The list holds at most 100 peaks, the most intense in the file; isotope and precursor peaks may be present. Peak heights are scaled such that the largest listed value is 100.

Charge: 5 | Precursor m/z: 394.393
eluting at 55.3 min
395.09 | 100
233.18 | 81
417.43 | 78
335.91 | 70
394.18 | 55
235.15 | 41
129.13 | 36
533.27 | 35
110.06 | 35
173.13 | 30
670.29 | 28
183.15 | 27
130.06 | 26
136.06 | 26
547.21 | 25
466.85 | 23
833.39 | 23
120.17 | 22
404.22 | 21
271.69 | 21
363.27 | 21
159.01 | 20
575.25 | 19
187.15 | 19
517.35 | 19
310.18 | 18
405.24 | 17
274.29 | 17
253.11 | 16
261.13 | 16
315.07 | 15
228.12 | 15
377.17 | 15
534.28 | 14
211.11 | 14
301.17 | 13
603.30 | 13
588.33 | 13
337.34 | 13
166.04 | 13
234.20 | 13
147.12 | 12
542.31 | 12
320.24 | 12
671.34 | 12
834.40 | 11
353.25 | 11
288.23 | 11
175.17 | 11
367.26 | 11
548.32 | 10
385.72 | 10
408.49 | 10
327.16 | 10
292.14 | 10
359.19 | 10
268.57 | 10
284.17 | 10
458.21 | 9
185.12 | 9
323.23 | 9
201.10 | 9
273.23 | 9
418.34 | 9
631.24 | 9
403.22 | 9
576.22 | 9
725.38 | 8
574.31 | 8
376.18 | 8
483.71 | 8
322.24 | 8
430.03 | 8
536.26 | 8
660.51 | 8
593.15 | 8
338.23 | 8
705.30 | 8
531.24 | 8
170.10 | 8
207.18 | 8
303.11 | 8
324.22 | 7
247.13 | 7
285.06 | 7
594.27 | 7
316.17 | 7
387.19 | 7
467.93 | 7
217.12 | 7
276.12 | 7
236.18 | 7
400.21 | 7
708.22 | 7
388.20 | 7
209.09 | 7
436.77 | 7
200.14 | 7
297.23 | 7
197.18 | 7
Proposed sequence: LNPHWDGDTVYHETRK (confident, 99%)
Molecular formula: C87H126N26O27
Monoisotopic mass: 1966.9286 Da
Measured neutral mass: 1966.929 Da
Peak assignments: 147.12 y1, 303.11 y2, 404.22 y3, 533.27 y4, 670.29 y5, 335.91 y5(2+), 417.43 y6(2+), 517.35 y8(2+), 603.30 y10(2+), 228.12 b2, 129.13 y1-18, 200.14 a2, 833.39 y6 or b14(2+), 110.06 imm H, 136.06 imm Y, 159.01 imm W, 534.28 y4+i, 671.34 y5+i

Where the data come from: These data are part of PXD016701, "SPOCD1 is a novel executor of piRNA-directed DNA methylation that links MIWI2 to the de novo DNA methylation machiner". The sample comes from Mus musculus. Sample conditions: material: foetal testis; time: embryonic day 16.5; genotype: Spocd1 HA-tagged (Spocd1HA/+); treatment: benzonase; extract: anti-HA immunoprecipitation. Digestion: trypsin. Instrument and fragmentation method: Orbitrap Fusion Lumos, HCD. MS2 resolution: low (0.5 m/z tolerance).